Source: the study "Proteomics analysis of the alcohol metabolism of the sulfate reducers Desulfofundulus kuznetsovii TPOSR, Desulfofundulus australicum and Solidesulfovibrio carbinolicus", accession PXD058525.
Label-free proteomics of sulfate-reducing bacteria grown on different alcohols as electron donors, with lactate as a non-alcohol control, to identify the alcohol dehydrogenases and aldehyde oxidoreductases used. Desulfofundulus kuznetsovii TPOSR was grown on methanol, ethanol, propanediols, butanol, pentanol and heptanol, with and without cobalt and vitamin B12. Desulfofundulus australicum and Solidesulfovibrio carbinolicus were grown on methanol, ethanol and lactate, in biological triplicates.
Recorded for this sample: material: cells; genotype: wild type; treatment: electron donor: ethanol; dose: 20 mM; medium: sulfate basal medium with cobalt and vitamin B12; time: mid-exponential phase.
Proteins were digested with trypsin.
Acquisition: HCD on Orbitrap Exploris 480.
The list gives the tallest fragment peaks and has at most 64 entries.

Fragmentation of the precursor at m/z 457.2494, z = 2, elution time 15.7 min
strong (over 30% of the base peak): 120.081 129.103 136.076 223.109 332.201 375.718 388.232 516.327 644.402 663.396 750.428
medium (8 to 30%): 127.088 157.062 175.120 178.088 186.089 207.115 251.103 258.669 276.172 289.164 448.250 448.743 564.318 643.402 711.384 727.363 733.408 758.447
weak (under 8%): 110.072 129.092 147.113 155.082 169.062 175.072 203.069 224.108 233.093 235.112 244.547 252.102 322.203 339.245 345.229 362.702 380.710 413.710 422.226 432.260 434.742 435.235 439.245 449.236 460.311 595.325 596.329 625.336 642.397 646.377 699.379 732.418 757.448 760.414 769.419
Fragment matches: y1 +R (175.120) | y2 +N (289.164) | y3 +V (388.232) | y4 +K (516.327) | y4++ (258.669) | y5 +F (663.396) | y5++ (332.201) | y6 +S (750.428) | y6++ (375.718) | b2 +YS (251.103) | b5 +FKV (625.336) | y6-H2O (732.418) | y6-NH3 (733.408) | b2-H2O (233.093) | a2 (223.109) | p-H2O++ (448.250) | internal-FK (276.172) | imm. F (120.081) | imm. Y (136.076)
Proposed peptide: YSFKVNR
Certainty: 0.99
Elemental formula: C42H64N12O11
Error: +2.7 ppm
Share of listed intensity explained: 63%
Bonds covered: 6 of 6
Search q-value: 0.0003
Precursor neutral mass: 912.484 Da
Peptide ends: one end was not made by the enzyme